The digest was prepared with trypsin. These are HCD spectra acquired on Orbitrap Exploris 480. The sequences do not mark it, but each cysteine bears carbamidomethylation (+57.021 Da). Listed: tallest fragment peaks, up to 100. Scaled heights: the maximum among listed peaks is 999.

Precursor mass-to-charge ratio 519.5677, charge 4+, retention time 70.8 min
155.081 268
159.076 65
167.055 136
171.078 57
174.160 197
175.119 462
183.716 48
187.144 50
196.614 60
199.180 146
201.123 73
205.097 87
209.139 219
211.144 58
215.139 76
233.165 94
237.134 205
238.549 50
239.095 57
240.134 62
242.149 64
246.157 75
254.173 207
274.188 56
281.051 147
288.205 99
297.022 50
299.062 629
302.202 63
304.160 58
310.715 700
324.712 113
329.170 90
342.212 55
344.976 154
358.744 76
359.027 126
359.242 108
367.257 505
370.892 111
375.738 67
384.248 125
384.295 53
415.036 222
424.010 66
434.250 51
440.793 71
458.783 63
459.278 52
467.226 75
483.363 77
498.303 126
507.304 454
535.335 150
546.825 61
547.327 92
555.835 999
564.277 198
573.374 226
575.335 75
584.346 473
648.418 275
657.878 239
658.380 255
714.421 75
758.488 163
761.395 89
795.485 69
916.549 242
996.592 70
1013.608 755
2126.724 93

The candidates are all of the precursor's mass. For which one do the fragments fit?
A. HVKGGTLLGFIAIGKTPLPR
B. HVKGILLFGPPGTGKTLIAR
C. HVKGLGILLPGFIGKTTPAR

Answer: B
Tally of matched b and y ions: 3 for A, 18 for B and 4 for C.

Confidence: 0.99
Labelled peaks: 155.081 = int GP, 159.076 = int GT, 175.119 = y1, 187.144 = int TL-CO, 205.097 = int FG, 209.139 = a2, 215.139 = int TL, 237.134 = b2, 246.157 = y2, 324.712 = b6++, 342.212 = y3-NH3, 359.242 = y3, 370.892 = y11+++, 458.783 = y9++, 498.303 = y10-H2O++, 507.304 = y10++, 535.335 = b5, 546.825 = y11-H2O++, 547.327 = y11-NH3++, 555.835 = y11++, 573.374 = y5, 575.335 = y12-H2O++, 584.346 = y12++, 648.418 = b6, 657.878 = y13++, 658.380 = y13++ M+1, 714.421 = y14++, 758.488 = y7, 916.549 = y9, 996.592 = y10-NH3, 1013.608 = y10